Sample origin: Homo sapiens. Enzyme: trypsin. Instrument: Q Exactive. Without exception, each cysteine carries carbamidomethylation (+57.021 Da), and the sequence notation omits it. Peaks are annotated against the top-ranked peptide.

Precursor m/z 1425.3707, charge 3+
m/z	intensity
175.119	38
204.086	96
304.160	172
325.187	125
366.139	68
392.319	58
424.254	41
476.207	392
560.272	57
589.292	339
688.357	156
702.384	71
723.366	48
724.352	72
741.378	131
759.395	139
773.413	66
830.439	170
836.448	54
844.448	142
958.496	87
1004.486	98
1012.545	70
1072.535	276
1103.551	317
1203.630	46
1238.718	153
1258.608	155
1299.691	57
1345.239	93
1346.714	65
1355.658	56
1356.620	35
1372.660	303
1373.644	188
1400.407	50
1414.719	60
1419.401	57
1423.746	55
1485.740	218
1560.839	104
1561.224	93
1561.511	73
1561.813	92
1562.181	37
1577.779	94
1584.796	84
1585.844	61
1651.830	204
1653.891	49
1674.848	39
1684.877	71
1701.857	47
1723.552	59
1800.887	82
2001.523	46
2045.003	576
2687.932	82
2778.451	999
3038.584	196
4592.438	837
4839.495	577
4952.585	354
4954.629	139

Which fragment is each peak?
ion	m/z
y1 +R	175.12
y2 +E	304.16
y4 +GD	476.21
y5 +I	589.29
y6 +V	688.36
y7 +A	759.40
y8 +A	830.44
y9 +Q	958.50
y10 +N	1072.54
y11 +W	1258.61
y12 +N	1372.66
y13 +I	1485.74
y14 +V	1584.80
y16 +SE	1800.89
y18 +PF	2045.00
b6	702.38
b7 +A	773.41
b8 +A	844.45
b9 +C	1004.49
b10 +V	1103.55
b12 +PV	1299.69
y7-H2O	741.38
y28-NH3^2	1577.78
internal-PFSEV	560.27

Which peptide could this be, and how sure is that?
  FLEALQAACVPVMLSNGWELPFSEVINWNQAAVIGDER: 0.99

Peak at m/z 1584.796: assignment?
The peak at m/z 1584.796 belongs to y14, i.e. the last 14 residues (VINWNQAAVIGDER), charge 1+.